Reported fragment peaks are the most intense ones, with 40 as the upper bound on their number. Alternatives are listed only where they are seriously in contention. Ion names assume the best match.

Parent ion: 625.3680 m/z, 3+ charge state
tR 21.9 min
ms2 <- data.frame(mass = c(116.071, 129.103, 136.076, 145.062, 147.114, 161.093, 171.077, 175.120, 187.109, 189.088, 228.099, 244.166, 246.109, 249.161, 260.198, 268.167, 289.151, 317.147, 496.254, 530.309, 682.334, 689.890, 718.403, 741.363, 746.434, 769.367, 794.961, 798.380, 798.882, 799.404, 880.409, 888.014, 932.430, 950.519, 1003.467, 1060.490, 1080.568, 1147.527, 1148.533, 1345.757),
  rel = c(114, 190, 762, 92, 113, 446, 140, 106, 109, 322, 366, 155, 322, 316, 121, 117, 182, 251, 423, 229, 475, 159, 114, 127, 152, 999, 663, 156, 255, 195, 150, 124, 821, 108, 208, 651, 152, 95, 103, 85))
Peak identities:
  147.114 y1 +K
  244.166 y2 +P
  689.890 y12(2+)
  746.434 y13(2+) +L
  794.961 y14(2+) +P
  530.309 y14(3+)
  888.014 y16(2+) +SV
  187.109 b2 +VS
  129.103 y1-H2O
  268.167 b3-H2O
Leading candidate: VSVPLAELRPVPEDKPK (90%)
PTMs: none
Precursor error: +7.9 ppm
Neutral mass: 1873.082 Da
Probably mixed in: TSGAYSWGTYR (2+, m/z 624.79): y1 175.120, b2 189.088, b3 246.109, b4 317.147, y4 496.254, y5 682.334, y6 769.367, y7 932.430, y8 1003.467, y9 1060.490, y10 1147.527

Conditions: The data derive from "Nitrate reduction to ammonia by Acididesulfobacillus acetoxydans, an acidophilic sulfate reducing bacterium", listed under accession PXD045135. This sample is of Acididesulfobacillus acetoxydans origin. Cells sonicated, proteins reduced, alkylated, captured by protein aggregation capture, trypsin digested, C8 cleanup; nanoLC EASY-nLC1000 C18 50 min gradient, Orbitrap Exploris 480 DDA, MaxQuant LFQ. The peptides come from proteins digested with trypsin. The measurements used Orbitrap Exploris 480 as the mass spectrometer and HCD for fragmentation.